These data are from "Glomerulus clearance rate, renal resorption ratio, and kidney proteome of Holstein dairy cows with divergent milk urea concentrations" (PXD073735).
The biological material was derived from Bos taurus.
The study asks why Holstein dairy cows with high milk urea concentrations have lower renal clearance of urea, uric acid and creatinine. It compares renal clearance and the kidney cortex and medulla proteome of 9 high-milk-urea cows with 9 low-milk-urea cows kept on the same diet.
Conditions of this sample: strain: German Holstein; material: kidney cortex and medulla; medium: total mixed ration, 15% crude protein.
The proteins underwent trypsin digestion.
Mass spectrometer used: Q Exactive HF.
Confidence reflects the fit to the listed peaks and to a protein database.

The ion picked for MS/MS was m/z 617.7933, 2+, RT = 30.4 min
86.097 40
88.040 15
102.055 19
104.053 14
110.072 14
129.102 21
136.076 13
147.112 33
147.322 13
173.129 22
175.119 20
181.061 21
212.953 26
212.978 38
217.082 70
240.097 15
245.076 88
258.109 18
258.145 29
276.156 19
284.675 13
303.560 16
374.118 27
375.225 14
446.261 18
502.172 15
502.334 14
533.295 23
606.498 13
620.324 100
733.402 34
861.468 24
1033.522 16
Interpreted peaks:
| m/z | ion |
|---|---|
| 147.112 | y1 +K |
| 276.156 | y2 +E |
| 375.225 | y3 +V |
| 446.261 | y4 +A |
| 533.295 | y5 +S |
| 620.324 | y6 +S |
| 733.402 | y7 +I |
| 861.468 | y8 +Q |
| 245.076 | b2 +DE |
| 374.118 | b3 +E |
| 502.172 | b4 +Q |
| 129.102 | y1-H2O |
| 258.145 | y2-H2O |
| 88.040 | a1 |
| 217.082 | a2 |
| 240.097 | internal-EQ-H2O |
| 258.109 | internal-EQ |
| 86.097 | Imm-L/I |
| 102.055 | Imm-E |
Call: DEEQISSAVEK - confident, 99%
Theoretical neutral mass: 1233.5725 Da | Share of listed intensity explained: 71% | Source protein: Hydroxysteroid dehydrogenase-like protein 2 (HSDL2, A4FUZ6) | Precursor neutral mass: 1233.572 Da